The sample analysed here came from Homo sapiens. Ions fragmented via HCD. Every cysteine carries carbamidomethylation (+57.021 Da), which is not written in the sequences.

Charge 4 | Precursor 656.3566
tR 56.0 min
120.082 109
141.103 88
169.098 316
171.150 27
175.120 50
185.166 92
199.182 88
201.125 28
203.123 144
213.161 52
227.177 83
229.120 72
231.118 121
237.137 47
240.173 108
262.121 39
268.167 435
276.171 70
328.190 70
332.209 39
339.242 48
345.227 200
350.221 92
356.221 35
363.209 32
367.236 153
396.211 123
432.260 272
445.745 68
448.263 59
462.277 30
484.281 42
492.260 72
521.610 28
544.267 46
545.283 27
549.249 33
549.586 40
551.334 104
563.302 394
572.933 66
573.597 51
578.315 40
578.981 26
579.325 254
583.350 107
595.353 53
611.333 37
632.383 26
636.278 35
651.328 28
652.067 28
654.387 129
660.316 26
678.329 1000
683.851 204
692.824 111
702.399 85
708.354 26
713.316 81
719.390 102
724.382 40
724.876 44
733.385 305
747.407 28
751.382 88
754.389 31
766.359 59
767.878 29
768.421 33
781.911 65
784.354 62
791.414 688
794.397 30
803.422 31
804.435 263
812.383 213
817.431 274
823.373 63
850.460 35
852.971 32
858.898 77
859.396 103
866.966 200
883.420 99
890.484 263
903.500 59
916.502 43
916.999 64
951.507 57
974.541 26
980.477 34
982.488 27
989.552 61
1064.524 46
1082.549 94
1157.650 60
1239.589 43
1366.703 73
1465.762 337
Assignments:
141.103,int. AP-CO
169.098,int. AP
175.120,y1
185.166,int. VI-CO
199.182,a2
201.125,int. ID-CO
213.161,int. VI
227.177,b2
229.120,int. ID
268.167,int. VAP
328.190,int. VID
345.227,y3
356.221,b3
367.236,int. VPAV
396.211,y7(2+)
432.260,y4
445.745,y8(2+)
484.281,b4
563.302,y5
579.325,y11(2+)
583.350,b5
595.353,int. PAVVID
654.387,b6
660.316,y6-H2O
678.329,y6
683.851,b13(2+)
724.382,b14-H2O(2+)
724.876,b14-NH3(2+)
733.385,b14(2+)
781.911,b15(2+)
791.414,y7
817.431,b16(2+)
866.966,b17(2+)
890.484,y8
916.502,b18(2+)
916.999,b18(2+) 13C
989.552,y9
1157.650,y11
1366.703,b13
1465.762,b14
Candidates:
1. LLEQVAPKGDEEGVPAVVIDMSGLR (0.99)
PTMs: none
Calculated monoisotopic mass: 2621.3735 Da
Mass error: +9.1 ppm
Share of listed intensity explained: 65%
Backbone bonds with an ion: 16 of 24
Protein: Plastin-2 (LCP1, P13796)
Protein positions: 302-326
Precursor neutral mass: 2621.397 Da
Residues the ladder does not order: P7-G13, G23-L24